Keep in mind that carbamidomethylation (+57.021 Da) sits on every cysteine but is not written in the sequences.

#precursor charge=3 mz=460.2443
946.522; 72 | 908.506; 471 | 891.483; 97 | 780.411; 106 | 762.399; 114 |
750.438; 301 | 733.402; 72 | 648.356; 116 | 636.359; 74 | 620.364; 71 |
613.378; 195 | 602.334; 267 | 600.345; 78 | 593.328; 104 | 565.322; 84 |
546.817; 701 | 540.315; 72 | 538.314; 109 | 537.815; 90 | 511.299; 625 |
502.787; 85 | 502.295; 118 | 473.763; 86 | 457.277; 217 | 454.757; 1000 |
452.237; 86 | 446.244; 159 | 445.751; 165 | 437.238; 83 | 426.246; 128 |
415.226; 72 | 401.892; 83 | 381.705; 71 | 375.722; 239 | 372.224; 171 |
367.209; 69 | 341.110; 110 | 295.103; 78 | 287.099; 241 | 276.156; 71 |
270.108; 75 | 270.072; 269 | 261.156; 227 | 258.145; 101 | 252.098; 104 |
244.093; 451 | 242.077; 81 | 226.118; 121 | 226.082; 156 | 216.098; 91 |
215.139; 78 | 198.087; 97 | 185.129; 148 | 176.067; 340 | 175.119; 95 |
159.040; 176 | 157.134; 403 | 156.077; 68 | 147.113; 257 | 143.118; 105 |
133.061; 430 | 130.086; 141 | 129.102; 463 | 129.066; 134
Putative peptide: [Carbamyl]-N[Deamidated]QALGTHRPVNK, good, 90%; alternatively [Carbamyl]-NQ[Deamidated]ALGTHRPVNK, speculative, 10%
Too few site-determining ions to place the modification firmly.
Mods: carbamylation on the N-terminus and deamidation on N1
Precursor error: -0.2 ppm
Intensity explained: 64%
Cleavages seen: 10 of 11
Protein: RAS protein activator like-3 (RASAL3, Q86YV0)
Organism: Homo sapiens
Neutral mass: 1377.711 Da
Stretches of unproven order: P9-V10
Peak identities, taking the likeliest candidate:
y1-H2O 129.102
y1-NH3 130.086
y1 147.113
internal-AL-CO 157.134
b1 159.040
internal-AL 185.129
y2 261.156
b2-NH3 270.072
b2 287.099
b3-NH3 341.110
y6-NH3++ 367.209
y6++ 375.722
y7++ 426.246
y8-H2O++ 445.751
y8-NH3++ 446.244
internal-GTHR 452.237
y8++ 454.757
y4 457.277
y9-H2O++ 502.295
y9-NH3++ 502.787
y9++ 511.299
y10-H2O++ 537.815
y10-H2O++ iso1 538.314
y10++ 546.817
y11-NH3++ 602.334
y5 613.378
y6 750.438
y8-NH3 891.483
y8 908.506

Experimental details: This one is from Homo sapiens. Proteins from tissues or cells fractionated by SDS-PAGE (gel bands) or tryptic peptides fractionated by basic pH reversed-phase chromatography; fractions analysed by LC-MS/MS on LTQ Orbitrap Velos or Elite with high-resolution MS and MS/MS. Experimental condition: clinical group: histologically normal; time: adult; material: CD4+ T cells; extract: basic reversed-phase peptide fractionation; method: basic reversed-phase fractionation, LTQ Orbitrap Elite; fraction: 11. Digestion: trypsin. The experiment used HCD for fragmentation.